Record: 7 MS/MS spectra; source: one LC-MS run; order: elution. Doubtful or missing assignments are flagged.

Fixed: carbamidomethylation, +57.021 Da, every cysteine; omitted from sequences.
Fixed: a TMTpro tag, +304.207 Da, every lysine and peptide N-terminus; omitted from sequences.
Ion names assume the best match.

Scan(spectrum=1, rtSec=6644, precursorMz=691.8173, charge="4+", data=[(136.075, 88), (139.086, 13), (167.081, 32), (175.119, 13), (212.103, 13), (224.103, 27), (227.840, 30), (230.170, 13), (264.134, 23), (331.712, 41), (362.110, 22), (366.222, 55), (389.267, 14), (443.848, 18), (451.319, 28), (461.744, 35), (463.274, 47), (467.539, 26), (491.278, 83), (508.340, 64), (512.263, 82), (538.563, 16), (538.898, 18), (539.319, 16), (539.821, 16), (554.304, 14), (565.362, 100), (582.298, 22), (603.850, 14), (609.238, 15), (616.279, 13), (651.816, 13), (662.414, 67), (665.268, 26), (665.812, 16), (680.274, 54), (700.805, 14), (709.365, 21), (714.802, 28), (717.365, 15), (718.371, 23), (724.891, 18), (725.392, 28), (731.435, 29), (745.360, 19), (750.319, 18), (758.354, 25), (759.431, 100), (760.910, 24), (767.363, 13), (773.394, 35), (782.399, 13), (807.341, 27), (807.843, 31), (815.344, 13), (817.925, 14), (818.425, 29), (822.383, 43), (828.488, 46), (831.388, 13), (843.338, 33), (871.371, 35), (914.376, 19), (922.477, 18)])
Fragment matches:
| m/z | ion |
|---|---|
| 212.103 | int PN |
| 331.712 | y4^2+ |
| 362.110 | int PPS(ph) |
| 366.222 | y5-H3PO4^2+ |
| 443.848 | b8^3+ |
| 451.319 | y1 |
| 463.274 | y7-H3PO4^2+ |
| 491.278 | b2 |
| 508.340 | y2 |
| 512.263 | y7^2+ |
| 538.563 | b11^3+ |
| 538.898 | b11^3+ isotope |
| 565.362 | y3 |
| 616.279 | b8-H3PO4^2+ |
| 662.414 | y4 |
| 665.268 | b8^2+ |
| 665.812 | b9-H3PO4^2+ |
| 709.365 | y11-H2O^2+ |
| 714.802 | b9^2+ |
| 718.371 | y11^2+ |
| 731.435 | y5-H3PO4 |
| 750.319 | b10^2+ |
| 758.354 | b11-H3PO4^2+ |
| 807.341 | b11^2+ |
| 807.843 | b11^2+ isotope |
| 822.383 | b12-H3PO4^2+ |
| 828.488 | y6-H3PO4 |
| 871.371 | b12^2+ |
Hits:
  ADHRS(ph)S(ph)PNVANQPPS(ph)PGGK (prob. 0.90)
Chemical formula: C95[13C]14H179N30[15N]4O43P3 | Protein: Afadin (AFDN, P55196) | Residues: 1168-1186

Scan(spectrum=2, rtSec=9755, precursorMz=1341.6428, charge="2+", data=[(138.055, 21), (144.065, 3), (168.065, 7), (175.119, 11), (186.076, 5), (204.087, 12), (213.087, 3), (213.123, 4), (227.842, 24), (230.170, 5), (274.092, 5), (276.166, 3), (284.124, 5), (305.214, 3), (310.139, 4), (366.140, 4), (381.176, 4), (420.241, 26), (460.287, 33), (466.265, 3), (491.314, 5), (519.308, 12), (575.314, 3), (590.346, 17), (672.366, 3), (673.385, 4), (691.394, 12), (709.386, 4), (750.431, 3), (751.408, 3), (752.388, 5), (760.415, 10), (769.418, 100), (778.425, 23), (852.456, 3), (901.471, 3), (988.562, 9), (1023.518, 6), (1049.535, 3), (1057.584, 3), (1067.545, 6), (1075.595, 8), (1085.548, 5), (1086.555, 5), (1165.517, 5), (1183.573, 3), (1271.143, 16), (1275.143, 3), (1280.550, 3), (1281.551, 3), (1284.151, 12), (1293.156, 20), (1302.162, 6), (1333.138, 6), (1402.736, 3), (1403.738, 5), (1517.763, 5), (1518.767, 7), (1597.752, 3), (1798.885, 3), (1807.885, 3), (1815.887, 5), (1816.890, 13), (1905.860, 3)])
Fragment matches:
| m/z | ion |
|---|---|
| 175.119 | y1 |
| 213.087 | int PD |
| 276.166 | y2 |
| 284.124 | int PDA |
| 305.214 | cleaved tag |
| 310.139 | int PPD |
| 381.176 | int PPDA |
| 420.241 | b1 |
| 460.287 | y4 |
| 491.314 | a2 |
| 519.308 | b2 |
| 575.314 | y5 |
| 590.346 | b3 |
| 672.366 | y6 |
| 673.385 | b4-H2O |
| 691.394 | b4 |
| 750.431 | a5 |
| 751.408 | y7-H2O |
| 752.388 | y7-NH3 |
| 760.415 | b5-H2O |
| 769.418 | y7 |
| 778.425 | b5 |
| 852.456 | y8-H2O |
| 988.562 | b7 |
| 1057.584 | b8-H2O |
| 1067.545 | y10-H3PO4 |
| 1075.595 | b8 |
| 1165.517 | y10 |
| 1280.550 | y11 |
| 1281.551 | y11 isotope |
| 1333.138 | prec-NH3^2+ |
| 1402.736 | b11 |
| 1403.738 | b11 isotope |
| 1517.763 | b12 |
| 1518.767 | b12 isotope |
| 1815.887 | b15-H3PO4 |
Hits:
  DVATSPISPTEN(deam)NT(ph)TPPDALTR (prob. 0.90)
Chemical formula: C104[13C]7H182N27[15N]2O45P | Protein: Serine/threonine-protein kinase PAK 1 (PAK1, Q13153) | Residues: 216-237

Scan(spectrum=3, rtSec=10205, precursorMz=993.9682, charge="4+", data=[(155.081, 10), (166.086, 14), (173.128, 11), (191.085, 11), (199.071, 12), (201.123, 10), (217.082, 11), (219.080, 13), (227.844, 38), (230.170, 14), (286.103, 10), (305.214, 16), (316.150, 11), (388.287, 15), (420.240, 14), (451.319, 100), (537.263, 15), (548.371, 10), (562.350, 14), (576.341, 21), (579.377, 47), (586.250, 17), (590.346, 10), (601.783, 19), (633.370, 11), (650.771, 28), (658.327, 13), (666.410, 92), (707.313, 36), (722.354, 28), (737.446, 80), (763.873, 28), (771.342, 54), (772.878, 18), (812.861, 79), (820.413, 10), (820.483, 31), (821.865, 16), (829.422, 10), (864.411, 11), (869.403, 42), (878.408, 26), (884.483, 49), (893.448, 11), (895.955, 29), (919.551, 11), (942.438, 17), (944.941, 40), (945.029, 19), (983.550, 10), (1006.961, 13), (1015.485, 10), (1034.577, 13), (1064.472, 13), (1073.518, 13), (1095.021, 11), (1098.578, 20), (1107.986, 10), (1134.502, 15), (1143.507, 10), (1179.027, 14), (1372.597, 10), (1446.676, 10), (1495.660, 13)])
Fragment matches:
| m/z | ion |
|---|---|
| 173.128 | int SL-CO |
| 191.085 | int M(ox)A-CO |
| 199.071 | int ES-H2O |
| 201.123 | int SL |
| 217.082 | int ES |
| 219.080 | int M(ox)A |
| 305.214 | cleaved tag |
| 316.150 | int SLD |
| 420.240 | b1 |
| 451.319 | y1 |
| 537.263 | b7-H3PO4^2+ |
| 562.350 | y2-NH3 |
| 576.341 | b2 |
| 579.377 | y2 |
| 586.250 | b7^2+ |
| 601.783 | b8-H3PO4^2+ |
| 650.771 | b8^2+ |
| 658.327 | b9-H3PO4^2+ |
| 666.410 | y3 |
| 707.313 | b9^2+ |
| 722.354 | b10-H3PO4^2+ |
| 737.446 | y4 |
| 771.342 | b10^2+ |
| 772.878 | b11-H3PO4^2+ |
| 812.861 | b11-H2O^2+ |
| 820.483 | y5-CH4SO |
| 821.865 | b11^2+ |
| 829.422 | b12-H3PO4^2+ |
| 869.403 | b12-H2O^2+ |
| 878.408 | b12^2+ |
| 884.483 | y5 |
| 893.448 | b13-H3PO4^2+ |
| 919.551 | y6-CH4SO |
| 942.438 | b13^2+ |
| 983.550 | y6 |
| 1006.961 | b14^2+ |
| 1015.485 | b15-H3PO4^2+ |
| 1034.577 | y7-CH4SO |
| 1064.472 | b15^2+ |
| 1073.518 | b7-H3PO4 |
| 1098.578 | y7 |
| 1107.986 | b16^2+ |
| 1134.502 | b17-H2O^2+ |
| 1143.507 | b17^2+ |
| 1179.027 | b18^2+ |
| 1372.597 | b22-NH3^2+ |
Hits:
  DRPS(ph)ESDELQTIQEDSAATSESLDVM(ox)ASQK picked at isotope +1 (prob. 0.50)
  DRPSES(ph)DELQTIQEDSAATSESLDVM(ox)ASQK picked at isotope +1 (prob. 0.45)
The fragments leave the site open.
Protein: Myelin basic protein (MBP, P02686) | Residues: 109-138

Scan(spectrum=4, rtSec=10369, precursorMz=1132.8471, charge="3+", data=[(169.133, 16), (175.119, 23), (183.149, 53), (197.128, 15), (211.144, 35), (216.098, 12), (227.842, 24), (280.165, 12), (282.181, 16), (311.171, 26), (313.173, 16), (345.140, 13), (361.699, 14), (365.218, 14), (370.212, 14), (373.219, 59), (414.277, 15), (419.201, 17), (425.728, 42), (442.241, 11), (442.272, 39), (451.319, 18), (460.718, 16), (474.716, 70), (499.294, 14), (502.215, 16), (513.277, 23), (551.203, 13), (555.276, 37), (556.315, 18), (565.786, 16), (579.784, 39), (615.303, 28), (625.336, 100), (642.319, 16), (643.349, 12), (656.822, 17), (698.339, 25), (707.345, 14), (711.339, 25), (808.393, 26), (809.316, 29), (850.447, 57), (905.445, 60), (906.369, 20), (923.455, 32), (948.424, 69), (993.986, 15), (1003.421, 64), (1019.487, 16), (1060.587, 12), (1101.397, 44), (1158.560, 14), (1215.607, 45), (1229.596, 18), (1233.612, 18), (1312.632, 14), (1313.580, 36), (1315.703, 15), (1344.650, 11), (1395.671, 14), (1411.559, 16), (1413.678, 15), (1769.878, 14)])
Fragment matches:
| m/z | ion |
|---|---|
| 169.133 | int PV-CO |
| 175.119 | y1 |
| 183.149 | int PL-CO |
| 197.128 | int PV |
| 211.144 | int PL |
| 216.098 | int SQ |
| 282.181 | int PLA |
| 311.171 | int PVN |
| 313.173 | b4-H3PO4^2+ |
| 345.140 | int SQE |
| 361.699 | b5-H3PO4^2+ |
| 373.219 | y3 |
| 414.277 | a1 |
| 425.728 | b6-H3PO4^2+ |
| 442.241 | y4-H3PO4 |
| 442.272 | b1 |
| 474.716 | b6^2+ |
| 499.294 | b2 |
| 502.215 | y9-H3PO4^2+ |
| 513.277 | y5-H3PO4 |
| 551.203 | y9^2+ |
| 555.276 | int PLSQE |
| 556.315 | b3 |
| 579.784 | b8^2+ |
| 615.303 | b9^2+ |
| 625.336 | b4-H3PO4 |
| 642.319 | y6-H3PO4 |
| 656.822 | b10-H2O^2+ |
| 707.345 | b11-H2O^2+ |
| 809.316 | y7-H3PO4 |
| 850.447 | b6-H3PO4 |
| 906.369 | y8-H3PO4 |
| 948.424 | b6 |
| 1003.421 | y9-H3PO4 |
| 1060.587 | b8-H3PO4 |
| 1101.397 | y9 |
| 1158.560 | b8 |
| 1229.596 | b9 |
| 1312.632 | b10-H2O |
| 1313.580 | y12-H3PO4 |
| 1344.650 | b23-H3PO4^2+ |
| 1411.559 | y12 |
| 1413.678 | b11-H2O |
Hits:
  HGGS(ph)PQPLATTPLSQEPVNPPS(ph)EAS(ph)PTR (prob. 0.98)
Chemical formula: C130[13C]7H222N37[15N]2O55P3 | Protein: Serine/arginine repetitive matrix protein 2 (SRRM2, Q9UQ35) | Residues: 374-401

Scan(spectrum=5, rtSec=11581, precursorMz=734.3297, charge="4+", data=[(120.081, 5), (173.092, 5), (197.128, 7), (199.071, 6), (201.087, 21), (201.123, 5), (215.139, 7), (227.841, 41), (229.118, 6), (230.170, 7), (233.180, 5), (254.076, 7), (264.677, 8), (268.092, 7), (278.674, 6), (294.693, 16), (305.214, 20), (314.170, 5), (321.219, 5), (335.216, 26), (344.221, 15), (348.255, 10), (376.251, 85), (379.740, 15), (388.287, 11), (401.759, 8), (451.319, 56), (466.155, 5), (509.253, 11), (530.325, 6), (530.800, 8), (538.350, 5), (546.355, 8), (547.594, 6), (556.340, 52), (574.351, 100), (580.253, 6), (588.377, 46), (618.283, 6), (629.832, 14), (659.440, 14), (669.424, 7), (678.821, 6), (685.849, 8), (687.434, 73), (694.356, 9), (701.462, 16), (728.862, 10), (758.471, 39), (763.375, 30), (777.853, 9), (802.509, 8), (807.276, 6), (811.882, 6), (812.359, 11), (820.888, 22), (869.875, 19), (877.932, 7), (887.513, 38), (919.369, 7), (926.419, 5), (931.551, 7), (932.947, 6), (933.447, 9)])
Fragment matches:
| m/z | ion |
|---|---|
| 173.092 | int AE-CO |
| 197.128 | int TL-H2O |
| 201.087 | int AE |
| 201.123 | int LD-CO |
| 215.139 | int TL |
| 229.118 | int LD |
| 294.693 | y2^2+ |
| 305.214 | cleaved tag |
| 314.170 | int LAE |
| 348.255 | a1 |
| 376.251 | b1 |
| 401.759 | y4^2+ |
| 451.319 | y1 |
| 530.800 | y6^2+ |
| 546.355 | a3 |
| 556.340 | b3-H2O |
| 574.351 | b3 |
| 588.377 | y2 |
| 629.832 | y8-H3PO4^2+ |
| 659.440 | a4 |
| 669.424 | b4-H2O |
| 678.821 | y8^2+ |
| 687.434 | b4 |
| 694.356 | y9-H3PO4^2+ |
| 701.462 | y3 |
| 758.471 | b5 |
| 777.853 | y10-H3PO4^2+ |
| 802.509 | y4 |
| 887.513 | b6 |
| 931.551 | y5 |
Hits:
  APTLAELDS(ph)S(ph)ES(ph)EEETLHK (prob. 0.98)
Chemical formula: C103[13C]14H193N24[15N]4O52P3 | Protein: Protein spire homolog 1 (SPIRE1, Q08AE8) | Residues: 456-474

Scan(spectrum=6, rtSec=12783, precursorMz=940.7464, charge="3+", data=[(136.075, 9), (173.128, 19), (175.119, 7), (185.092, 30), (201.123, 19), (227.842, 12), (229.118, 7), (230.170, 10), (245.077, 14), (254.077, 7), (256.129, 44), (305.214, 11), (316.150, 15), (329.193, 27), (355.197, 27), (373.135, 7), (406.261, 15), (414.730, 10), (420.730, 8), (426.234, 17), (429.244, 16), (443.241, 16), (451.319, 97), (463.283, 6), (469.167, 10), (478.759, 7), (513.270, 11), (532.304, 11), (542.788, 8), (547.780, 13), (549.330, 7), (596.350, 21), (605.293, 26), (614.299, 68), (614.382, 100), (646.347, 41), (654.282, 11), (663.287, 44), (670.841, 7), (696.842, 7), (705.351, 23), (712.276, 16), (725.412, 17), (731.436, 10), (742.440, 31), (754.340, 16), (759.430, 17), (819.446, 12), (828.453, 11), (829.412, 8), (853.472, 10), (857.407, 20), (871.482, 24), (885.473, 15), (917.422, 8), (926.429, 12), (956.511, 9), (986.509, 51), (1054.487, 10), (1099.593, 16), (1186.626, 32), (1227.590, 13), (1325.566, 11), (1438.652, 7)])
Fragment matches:
| m/z | ion |
|---|---|
| 136.075 | Imm-Y |
| 173.128 | int IS-CO |
| 201.123 | int IS |
| 229.118 | int DI |
| 245.077 | int DE |
| 305.214 | cleaved tag |
| 316.150 | int DIS |
| 373.135 | int DEQ |
| 406.261 | b1 |
| 451.319 | y1 |
| 463.283 | b2 |
| 532.304 | b3-H3PO4 |
| 614.382 | y2 |
| 646.347 | b4-H3PO4 |
| 725.412 | y3-NH3 |
| 742.440 | y3 |
| 759.430 | b5-H3PO4 |
| 829.412 | a5 |
| 853.472 | y4-H2O |
| 857.407 | b5 |
| 871.482 | y4 |
| 926.429 | b6-H3PO4 |
| 986.509 | y5 |
| 1054.487 | b8-H3PO4 |
| 1099.593 | y6 |
| 1186.626 | y7 |
Hits:
  TGS(ph)NIS(ph)GASS(ph)DISLDEQYK (prob. 0.50)
  TGS(ph)NIS(ph)GAS(ph)SDISLDEQYK (prob. 0.50)
The fragments leave the site open.
Protein: Oxysterol-binding protein 1 (OSBP, P22059) | Residues: 377-395

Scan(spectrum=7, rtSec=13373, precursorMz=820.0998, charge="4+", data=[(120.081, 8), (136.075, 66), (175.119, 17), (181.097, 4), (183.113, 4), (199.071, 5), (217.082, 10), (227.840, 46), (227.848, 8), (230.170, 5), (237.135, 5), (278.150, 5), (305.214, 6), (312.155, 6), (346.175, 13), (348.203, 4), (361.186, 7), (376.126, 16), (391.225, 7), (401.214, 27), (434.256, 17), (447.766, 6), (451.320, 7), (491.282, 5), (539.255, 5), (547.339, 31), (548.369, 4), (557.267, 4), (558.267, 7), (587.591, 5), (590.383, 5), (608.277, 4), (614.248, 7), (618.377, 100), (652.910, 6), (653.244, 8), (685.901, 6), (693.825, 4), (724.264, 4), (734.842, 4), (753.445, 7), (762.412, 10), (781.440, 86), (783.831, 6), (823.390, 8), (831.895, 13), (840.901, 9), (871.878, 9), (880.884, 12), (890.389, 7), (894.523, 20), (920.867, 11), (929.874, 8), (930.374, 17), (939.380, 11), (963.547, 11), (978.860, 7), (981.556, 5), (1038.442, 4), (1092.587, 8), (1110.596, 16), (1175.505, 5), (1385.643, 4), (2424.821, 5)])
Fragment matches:
| m/z | ion |
|---|---|
| 136.075 | Imm-Y |
| 175.119 | y1 |
| 199.071 | int SE-H2O |
| 217.082 | int SE |
| 237.135 | int HV |
| 305.214 | cleaved tag |
| 348.203 | int PLH |
| 376.126 | int PPT(ph) |
| 401.214 | y3 |
| 434.256 | b1 |
| 547.339 | b2 |
| 557.267 | y5-H3PO4 |
| 590.383 | a3 |
| 618.377 | b3 |
| 724.264 | y6-H3PO4 |
| 753.445 | a4 |
| 781.440 | b4 |
| 894.523 | b5 |
| 963.547 | b6-H2O |
| 978.860 | y16-H3PO4^2+ |
| 981.556 | b6 |
| 1092.587 | b7-H2O |
| 1110.596 | b7 |
Hits:
  ELAYLSELPPT(ph)PLHVS(ph)EDS(ph)SS(ph)PER (prob. 0.60)
  ELAYLSELPPT(ph)PLHVS(ph)EDS(ph)S(ph)SPER (prob. 0.20)
The fragments leave the site open.
Protein: NAD-dependent protein deacetylase sirtuin-1 (SIRT1, Q96EB6) | Residues: 520-543

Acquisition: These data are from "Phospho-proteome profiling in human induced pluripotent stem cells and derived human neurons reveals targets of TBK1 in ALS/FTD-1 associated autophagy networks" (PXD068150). Taxonomy: Homo sapiens. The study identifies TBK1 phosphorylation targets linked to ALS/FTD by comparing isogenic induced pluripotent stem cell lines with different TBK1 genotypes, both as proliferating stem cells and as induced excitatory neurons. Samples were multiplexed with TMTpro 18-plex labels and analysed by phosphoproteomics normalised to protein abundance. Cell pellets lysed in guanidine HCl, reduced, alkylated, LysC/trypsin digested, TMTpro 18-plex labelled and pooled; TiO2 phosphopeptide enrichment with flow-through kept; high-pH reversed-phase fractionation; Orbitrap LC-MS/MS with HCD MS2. Experimental condition: method: TMTpro 18-plex, Orbitrap HCD MS2. Digestion: trypsin. The experiment used HCD for fragmentation.